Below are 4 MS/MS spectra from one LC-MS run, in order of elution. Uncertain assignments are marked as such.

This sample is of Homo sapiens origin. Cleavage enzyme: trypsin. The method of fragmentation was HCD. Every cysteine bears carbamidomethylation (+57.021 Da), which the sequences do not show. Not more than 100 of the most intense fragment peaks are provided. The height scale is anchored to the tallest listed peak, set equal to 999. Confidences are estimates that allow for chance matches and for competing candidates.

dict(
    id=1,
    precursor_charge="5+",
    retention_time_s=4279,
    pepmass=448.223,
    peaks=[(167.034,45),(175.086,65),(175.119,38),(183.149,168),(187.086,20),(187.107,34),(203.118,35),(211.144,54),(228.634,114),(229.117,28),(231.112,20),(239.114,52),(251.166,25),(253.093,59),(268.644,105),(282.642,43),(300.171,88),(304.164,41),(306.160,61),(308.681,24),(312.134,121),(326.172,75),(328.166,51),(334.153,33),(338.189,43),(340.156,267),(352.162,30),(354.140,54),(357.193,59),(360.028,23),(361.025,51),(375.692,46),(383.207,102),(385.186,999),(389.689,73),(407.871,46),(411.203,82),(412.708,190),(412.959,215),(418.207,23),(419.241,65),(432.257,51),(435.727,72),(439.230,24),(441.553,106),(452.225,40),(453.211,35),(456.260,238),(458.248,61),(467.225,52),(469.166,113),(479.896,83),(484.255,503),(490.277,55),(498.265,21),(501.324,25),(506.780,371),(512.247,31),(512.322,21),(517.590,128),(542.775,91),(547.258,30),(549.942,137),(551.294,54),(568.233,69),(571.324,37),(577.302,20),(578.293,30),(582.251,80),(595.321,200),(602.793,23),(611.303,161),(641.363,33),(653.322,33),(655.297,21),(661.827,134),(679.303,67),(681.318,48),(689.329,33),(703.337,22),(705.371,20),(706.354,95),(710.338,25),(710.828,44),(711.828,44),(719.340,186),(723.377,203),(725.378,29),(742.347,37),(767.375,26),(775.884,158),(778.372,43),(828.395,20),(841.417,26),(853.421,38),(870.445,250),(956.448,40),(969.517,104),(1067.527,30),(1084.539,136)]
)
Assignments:
y3 432.257
y4 595.321
y5 723.377
y6 870.445
y6²⁺ 435.727
y7 969.517
y8 1084.539
y8²⁺ 542.775
y9²⁺ 611.303
y9³⁺ 407.871
y10²⁺ 661.827
y10³⁺ 441.553
y11²⁺ 719.340
y11³⁺ 479.896
y12²⁺ 775.884
y12³⁺ 517.590
y13³⁺ 549.942
y4-NH3 578.293
y5-H2O 705.371
y5-NH3 706.354
y6-NH3 853.421
y9-NH3²⁺ 602.793
y11-H2O²⁺ 710.338
y11-NH3²⁺ 710.828
y12-NH3²⁺ 767.375
internal-PLD 326.172
internal-HDV 352.162
internal-DTH 354.140
internal-THDV 453.211
internal-LDTH 467.225
internal-DTHD 469.166
internal-PLDTHD 679.303
Suggested sequence: [Acetyl]-M[Oxidation]FPGVPLDTHDVFQYREK (90%)

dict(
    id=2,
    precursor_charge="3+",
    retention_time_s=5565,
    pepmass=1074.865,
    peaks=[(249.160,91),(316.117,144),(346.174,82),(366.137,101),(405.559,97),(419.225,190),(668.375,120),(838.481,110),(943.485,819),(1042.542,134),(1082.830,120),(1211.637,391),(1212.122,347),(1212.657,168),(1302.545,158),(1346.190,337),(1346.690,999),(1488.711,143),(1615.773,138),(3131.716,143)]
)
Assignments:
y4 419.225
y9 943.485
y10 1042.542
y22²⁺ 1211.637
y25²⁺ 1346.190
y25²⁺ M+1 1346.690
Suggested sequence: SQDEAPGDPIQQLNLKGCEVVPDVNVSGQK at M+1 (60%)

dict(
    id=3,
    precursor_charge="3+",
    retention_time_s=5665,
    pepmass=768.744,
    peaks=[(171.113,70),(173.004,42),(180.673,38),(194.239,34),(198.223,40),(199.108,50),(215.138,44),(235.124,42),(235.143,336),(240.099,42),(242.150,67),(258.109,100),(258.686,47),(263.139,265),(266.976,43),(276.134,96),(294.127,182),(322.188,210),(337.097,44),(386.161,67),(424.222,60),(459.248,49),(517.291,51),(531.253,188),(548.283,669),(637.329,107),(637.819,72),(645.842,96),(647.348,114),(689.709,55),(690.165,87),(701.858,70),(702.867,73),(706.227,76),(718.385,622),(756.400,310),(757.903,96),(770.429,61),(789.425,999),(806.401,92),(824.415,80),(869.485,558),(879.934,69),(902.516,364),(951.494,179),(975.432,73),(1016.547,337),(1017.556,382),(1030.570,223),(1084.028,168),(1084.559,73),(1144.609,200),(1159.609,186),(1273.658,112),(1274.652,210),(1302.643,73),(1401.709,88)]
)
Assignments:
y2 322.188
y4 548.283
y5 647.348
y6 718.385
y7 789.425
y8 902.516
y9 1030.570
y10 1159.609
b2 171.113
b3 242.150
b7 756.400
b8 869.485
b9 1016.547
b10 1144.609
b11 1273.658
b11²⁺ 637.329
b12 1401.709
b13²⁺ 757.903
y4-NH3 531.253
internal-QE-H2O 240.099
internal-QE 258.109
internal-FQ 276.134
b9 M+1 1017.556
b11 M+1 1274.652
Suggested sequence: VAATRQEIFQEQLAAVPEFR at M+1 (90%)

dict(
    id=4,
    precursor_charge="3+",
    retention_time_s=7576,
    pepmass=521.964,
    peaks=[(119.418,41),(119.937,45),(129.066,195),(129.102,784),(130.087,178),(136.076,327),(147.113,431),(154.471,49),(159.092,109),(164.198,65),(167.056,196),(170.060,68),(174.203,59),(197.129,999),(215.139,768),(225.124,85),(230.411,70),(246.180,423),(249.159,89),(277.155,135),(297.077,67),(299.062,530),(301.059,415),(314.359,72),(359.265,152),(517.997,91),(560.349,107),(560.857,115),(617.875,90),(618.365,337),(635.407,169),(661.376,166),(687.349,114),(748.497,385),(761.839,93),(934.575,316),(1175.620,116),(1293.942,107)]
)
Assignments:
y1 147.113
y2 246.180
y3 359.265
y5 635.407
y6 748.497
y7 934.575
y9²⁺ 560.349
y11²⁺ 661.376
y1-H2O 129.102
y1-NH3 130.087
b2-H2O 225.124
a2 215.139
internal-LY-CO 249.159
internal-LY 277.155
imm. Y 136.076
imm. W 159.092
Suggested sequence: EISN[Deamidated]GKWLLYLVK (99%)